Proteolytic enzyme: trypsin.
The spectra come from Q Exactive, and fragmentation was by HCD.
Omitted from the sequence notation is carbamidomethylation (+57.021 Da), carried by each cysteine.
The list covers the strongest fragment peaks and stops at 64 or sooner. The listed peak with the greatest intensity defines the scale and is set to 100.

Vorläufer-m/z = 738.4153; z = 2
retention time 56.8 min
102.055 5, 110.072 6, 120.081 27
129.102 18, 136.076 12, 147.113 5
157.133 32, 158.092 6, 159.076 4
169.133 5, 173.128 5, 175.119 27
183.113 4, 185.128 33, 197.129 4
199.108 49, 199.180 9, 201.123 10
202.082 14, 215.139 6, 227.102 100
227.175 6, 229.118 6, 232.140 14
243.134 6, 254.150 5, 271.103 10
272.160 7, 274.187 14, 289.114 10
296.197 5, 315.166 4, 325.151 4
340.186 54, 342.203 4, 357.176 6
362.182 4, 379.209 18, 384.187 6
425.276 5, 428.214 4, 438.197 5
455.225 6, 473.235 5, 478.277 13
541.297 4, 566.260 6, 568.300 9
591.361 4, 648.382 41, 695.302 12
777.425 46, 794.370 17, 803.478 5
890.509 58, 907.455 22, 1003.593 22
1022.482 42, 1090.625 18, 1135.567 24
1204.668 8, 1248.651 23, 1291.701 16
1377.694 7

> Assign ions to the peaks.
- y1, 175.12
- y2, 232.14
- y3, 379.21
- y4, 478.28
- y5, 591.36
- y6, 648.38
- y7, 777.43
- y8, 890.51
- y9, 1003.59
- y10, 1090.63
- y11, 1204.67
- y12, 1291.70
- b2, 185.13
- b3, 272.16
- b5, 473.24
- y1-NH3, 158.09
- y3-NH3, 362.18
- b3-H2O, 254.15
- b5-H2O, 455.23
- a2, 157.13
- internal AS, 159.08
- internal SL-CO, 173.13
- internal SL-H2O, 183.11
- internal LL-CO, 199.18
- internal SL, 201.12
- internal SN, 202.08
- internal LE-CO, 215.14
- internal LL, 227.18
- internal LE, 243.13
- internal SNS-H2O, 271.10
- internal SNS, 289.11
- internal NSL, 315.17
- imm E, 102.06
- imm F, 120.08

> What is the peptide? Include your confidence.
* LASNSLLEGLVFGR (confident)

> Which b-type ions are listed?
b2, b3 and b5.